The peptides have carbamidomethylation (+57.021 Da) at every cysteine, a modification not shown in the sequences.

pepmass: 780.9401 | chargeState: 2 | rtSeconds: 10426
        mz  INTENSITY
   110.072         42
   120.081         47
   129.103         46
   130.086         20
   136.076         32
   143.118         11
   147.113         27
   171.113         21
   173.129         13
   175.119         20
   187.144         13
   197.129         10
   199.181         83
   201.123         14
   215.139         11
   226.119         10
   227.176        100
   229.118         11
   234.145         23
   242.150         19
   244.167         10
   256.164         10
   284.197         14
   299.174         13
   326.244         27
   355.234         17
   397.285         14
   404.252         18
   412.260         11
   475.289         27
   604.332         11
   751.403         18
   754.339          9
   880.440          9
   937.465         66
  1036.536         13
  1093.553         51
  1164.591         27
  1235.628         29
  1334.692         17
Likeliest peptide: LIVAAGVGEFEAGISK
Match confidence: almost certain, 99%
Mods: none | Formula: C71H117N17O22 | Precursor mass error: +6.2 ppm | Share of listed intensity explained: 81% | Observed mass: 1559.866 Da
Fragment matches: 147.113 (y1); 234.145 (y2); 404.252 (y4); 475.289 (y5); 604.332 (y6); 751.403 (y7); 880.440 (y8); 937.465 (y9); 1036.536 (y10); 1093.553 (y11); 1164.591 (y12); 1235.628 (y13); 1334.692 (y14); 227.176 (b2); 326.244 (b3); 397.285 (b4); 129.103 (y1-18); 130.086 (y1-17); 199.181 (a2); 143.118 (internal VA-28); 171.113 (internal VA); 173.129 (internal IS-28); 201.123 (internal IS); 242.150 (internal VAA); 284.197 (internal IVA); 299.174 (internal VAAG); 355.234 (internal IVAA); 120.081 (F immonium)

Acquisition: Taxonomy: Homo sapiens. Sample conditions: material: cell line; strain: HEYA8. Frag. method: HCD.